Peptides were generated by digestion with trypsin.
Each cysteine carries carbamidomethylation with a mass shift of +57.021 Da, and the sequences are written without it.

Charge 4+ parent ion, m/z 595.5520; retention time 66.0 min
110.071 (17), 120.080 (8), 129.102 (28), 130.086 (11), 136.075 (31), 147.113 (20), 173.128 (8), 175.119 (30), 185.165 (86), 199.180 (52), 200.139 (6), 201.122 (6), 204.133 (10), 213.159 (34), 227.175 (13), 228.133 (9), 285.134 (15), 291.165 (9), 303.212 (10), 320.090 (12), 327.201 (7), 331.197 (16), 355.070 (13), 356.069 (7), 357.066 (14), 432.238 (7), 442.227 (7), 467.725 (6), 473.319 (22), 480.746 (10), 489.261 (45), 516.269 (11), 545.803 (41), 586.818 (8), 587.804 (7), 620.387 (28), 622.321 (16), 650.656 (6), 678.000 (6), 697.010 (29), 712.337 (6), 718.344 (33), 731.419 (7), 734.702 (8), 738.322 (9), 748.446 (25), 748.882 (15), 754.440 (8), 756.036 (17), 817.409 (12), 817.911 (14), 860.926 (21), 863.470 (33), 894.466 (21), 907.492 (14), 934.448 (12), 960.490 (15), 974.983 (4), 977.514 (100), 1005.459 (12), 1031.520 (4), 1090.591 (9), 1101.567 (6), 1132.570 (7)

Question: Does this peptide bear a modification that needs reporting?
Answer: Yes. To be listed: oxidation on M4.

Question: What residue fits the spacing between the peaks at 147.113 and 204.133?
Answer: The match is glycine (G): gap 57.020, residue mass 57.021.

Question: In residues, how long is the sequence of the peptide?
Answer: A total of 23 residues.

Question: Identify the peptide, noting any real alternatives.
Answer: ILGM(ox)DLSHGGHLTHGSKPSFSGK (0.99)

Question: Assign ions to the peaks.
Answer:
ion	m/z
Imm-H	110.071
Imm-F	120.080
y1-H2O	129.102
y1-NH3	130.086
y1	147.113
a2	199.180
y2	204.133
b2	227.175
y3	291.165
internal-GM(ox)D	320.090
y10²⁺	516.269
y6	622.321
b20³⁺	697.010
y21³⁺	718.344
y15²⁺	748.882
y22³⁺	756.036
y16²⁺	817.409
y16²⁺ M+1	817.911
y17²⁺	860.926
y9	894.466
y19²⁺	974.983
y10	1031.520
y11	1132.570

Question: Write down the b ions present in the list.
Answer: b2 and b20.

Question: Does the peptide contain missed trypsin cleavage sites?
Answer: Missed sites: 0.